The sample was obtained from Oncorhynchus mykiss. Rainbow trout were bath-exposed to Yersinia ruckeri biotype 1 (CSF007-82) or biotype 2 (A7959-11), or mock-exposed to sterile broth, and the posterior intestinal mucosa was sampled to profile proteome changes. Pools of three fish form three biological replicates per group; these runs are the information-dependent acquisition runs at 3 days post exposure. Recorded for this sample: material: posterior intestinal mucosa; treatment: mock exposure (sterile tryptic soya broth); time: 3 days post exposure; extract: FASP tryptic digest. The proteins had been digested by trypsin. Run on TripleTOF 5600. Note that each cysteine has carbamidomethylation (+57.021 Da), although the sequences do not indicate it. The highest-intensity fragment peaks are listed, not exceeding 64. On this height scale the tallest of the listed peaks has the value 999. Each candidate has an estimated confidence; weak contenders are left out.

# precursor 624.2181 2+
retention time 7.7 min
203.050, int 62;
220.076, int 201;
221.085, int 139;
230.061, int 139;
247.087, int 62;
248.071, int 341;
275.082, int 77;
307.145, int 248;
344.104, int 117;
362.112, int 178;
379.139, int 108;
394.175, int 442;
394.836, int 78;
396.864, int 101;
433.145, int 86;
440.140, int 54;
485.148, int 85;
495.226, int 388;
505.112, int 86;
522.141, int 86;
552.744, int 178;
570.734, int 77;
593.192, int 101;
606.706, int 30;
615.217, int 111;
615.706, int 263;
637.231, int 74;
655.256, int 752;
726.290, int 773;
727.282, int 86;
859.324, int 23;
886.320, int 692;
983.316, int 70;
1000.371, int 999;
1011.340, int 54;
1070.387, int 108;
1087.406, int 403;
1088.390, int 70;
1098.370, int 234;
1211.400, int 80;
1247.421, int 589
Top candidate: CSNCACTSCK (prob. 0.99)
Mods: only the fixed ones | Elemental formula: C43H74N16O19S4 | Mass error: +1.4 ppm | Backbone bonds with an ion: 8 of 9 | Order taken from the database: C9-K10
What each peak is:
220.076 a2
230.061 b2-H2O
247.087 internal NC-CO
248.071 b2
275.082 internal NC
307.145 y2
344.104 b3-H2O
362.112 b3
394.175 y3
495.226 y4
505.112 b4-NH3
522.141 b4
593.192 b5
615.217 precursor-H2O++
615.706 precursor-NH3++
637.231 y5-H2O
655.256 y5
726.290 y6
886.320 y7
1000.371 y8
1070.387 y9-NH3
1087.406 y9